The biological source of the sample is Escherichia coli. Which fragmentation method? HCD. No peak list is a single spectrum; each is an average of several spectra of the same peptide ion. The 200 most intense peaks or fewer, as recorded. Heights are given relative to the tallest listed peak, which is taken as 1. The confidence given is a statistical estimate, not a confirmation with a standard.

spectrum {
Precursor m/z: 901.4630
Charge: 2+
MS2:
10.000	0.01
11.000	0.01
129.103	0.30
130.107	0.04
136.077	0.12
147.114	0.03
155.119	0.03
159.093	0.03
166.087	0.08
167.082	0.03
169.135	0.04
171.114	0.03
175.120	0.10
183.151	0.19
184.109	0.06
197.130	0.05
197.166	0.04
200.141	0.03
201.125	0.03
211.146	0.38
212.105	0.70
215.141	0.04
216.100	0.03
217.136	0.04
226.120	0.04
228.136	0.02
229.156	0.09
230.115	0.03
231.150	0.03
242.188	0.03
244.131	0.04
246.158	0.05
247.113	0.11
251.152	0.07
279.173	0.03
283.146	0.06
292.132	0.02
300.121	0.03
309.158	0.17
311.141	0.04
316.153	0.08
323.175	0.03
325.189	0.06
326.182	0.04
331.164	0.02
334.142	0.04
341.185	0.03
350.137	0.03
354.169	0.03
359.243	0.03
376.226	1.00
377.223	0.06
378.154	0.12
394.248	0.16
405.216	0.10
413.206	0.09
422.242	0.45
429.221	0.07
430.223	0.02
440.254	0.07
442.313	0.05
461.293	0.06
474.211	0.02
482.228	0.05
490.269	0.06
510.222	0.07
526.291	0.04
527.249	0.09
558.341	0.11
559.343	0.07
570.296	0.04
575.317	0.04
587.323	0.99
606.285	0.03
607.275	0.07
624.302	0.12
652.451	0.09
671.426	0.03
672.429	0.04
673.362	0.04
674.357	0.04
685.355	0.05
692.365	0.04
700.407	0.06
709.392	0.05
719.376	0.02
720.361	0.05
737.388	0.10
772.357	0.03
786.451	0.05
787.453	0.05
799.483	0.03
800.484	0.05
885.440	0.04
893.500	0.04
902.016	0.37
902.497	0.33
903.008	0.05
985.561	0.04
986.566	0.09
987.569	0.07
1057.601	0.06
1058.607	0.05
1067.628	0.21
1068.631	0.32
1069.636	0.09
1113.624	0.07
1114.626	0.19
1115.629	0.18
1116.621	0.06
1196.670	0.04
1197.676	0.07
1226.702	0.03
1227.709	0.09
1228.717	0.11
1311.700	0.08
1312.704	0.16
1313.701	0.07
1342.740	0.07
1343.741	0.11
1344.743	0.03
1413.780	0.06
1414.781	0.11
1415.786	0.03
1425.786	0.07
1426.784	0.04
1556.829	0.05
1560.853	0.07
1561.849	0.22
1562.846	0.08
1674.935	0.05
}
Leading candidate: VM(+15.99)MIDEPAILDQAIAR
Probability correct: 0.75
Other contenders: VMM(+15.99)IDEPAILDQAIAR (0.15)
Protein match: Sugar phosphatase YidA (yidA, P0A8Y5)
Location: 154-169
Species: Escherichia coli
Identified fragments (best match):
175.12	y1
246.16	y2
359.24	y3
558.34	y5
673.36	y6
786.45	y7
1067.63	y10
1196.67	y11
1311.70	y12
247.11	b2
378.15	b3
559.34	y5 13C
787.45	y7 13C